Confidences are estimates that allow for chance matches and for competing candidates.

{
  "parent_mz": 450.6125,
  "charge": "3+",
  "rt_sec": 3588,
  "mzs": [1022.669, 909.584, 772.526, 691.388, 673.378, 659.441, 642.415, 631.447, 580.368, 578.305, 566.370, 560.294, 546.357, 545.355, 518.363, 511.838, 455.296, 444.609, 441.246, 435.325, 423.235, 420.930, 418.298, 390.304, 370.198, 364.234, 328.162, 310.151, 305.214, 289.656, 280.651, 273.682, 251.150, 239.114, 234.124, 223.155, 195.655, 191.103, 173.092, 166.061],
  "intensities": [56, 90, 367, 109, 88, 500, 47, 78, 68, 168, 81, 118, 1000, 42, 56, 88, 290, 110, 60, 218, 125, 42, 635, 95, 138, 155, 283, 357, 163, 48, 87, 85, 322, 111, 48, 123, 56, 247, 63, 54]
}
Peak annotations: b2 = 546.357, b1 = 418.298, b3 = 659.441, b4 = 772.526, y3-18 = 310.151, int LH = 251.150, b5^2 = 455.296, y3 = 328.162, y2 = 191.103, y5 = 578.305, whole tag = 305.214, int ILH = 364.234, y4-18 = 423.235, int LH-28 = 223.155, y5-18 = 560.294, int HT = 239.114, parent-18^3 = 444.609, y6 = 691.388, a1 = 390.304, b5 = 909.584, y6-18 = 673.378, b6^2 = 511.838, y5-18^2 = 280.651, a3 = 631.447, b7^2 = 580.368, y2-18 = 173.092, y4 = 441.246, a2 = 518.363, b6 = 1022.669, y5^2 = 289.656, b3-17 = 642.415
Candidate: [TMTpro]-LQILHIHTA [99%]
Mods: a TMTpro tag on the N-terminus
Calculated monoisotopic mass: 1348.8152 Da
Backbone bonds with an ion: 7 of 8
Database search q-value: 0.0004
From protein: Vesicle-fusing ATPase (Nsf, P46460)
Location: 404-412
Organism: Mus musculus
Neutral mass: 1348.816 Da
Order taken from the database: T8-A9

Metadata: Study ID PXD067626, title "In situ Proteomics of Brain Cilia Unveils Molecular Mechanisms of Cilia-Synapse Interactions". Organism of origin: Mus musculus. Streptavidin bead enrichment of biotinylated proteins, on-bead trypsin digestion, TMTpro labelling, pooling, high-pH reversed-phase fractionation (6 or 12 fractions); nanoLC on Accucore C18 with FAIMS on Orbitrap Exploris 480 or Ascend, HCD MS2. Experimental condition: extract: streptavidin-enriched biotinylated proteins; fraction: fraction 9. Proteolytic enzyme: trypsin. The technique used to fragment the peptides was HCD.